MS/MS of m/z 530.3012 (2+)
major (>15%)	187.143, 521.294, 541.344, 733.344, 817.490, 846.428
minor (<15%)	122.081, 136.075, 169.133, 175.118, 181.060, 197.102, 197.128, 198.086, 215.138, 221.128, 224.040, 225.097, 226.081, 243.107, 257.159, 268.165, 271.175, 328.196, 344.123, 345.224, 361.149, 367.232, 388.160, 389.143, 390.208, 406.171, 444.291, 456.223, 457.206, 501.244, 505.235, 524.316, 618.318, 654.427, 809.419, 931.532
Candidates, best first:
* QNYLPVAVR	0.99
Chemical formula: C48H78N14O13 | Calculated mass: 1058.5873 Da | Intensity explained: 66% | Neutral mass: 1058.588 Da | Order not fixed by the main ion series: A7-V8
Assignments: [(136.075, "imm Y"), (169.133, "internal PV-CO"), (175.118, "y1"), (197.128, "internal PV"), (225.097, "b2-H2O"), (226.081, "b2-NH3"), (243.107, "b2"), (257.159, "y2-NH3"), (268.165, "internal PVA"), (271.175, "y5(2+)"), (328.196, "y3-NH3"), (345.224, "y3"), (367.232, "internal PVAV"), (388.160, "b3-H2O"), (389.143, "b3-NH3"), (406.171, "b3"), (444.291, "y4"), (501.244, "b4-H2O"), (521.294, "prec-H2O(2+)"), (524.316, "y5-NH3"), (541.344, "y5"), (654.427, "y6"), (817.490, "y7"), (931.532, "y8")]

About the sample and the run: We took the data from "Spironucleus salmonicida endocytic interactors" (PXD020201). The sample material stems from Spironucleus salmonicida. The sample: extract: native anti-HA co-immunoprecipitation eluate. Proteolysis was carried out with trypsin. Spectrometer: Orbitrap Fusion Lumos.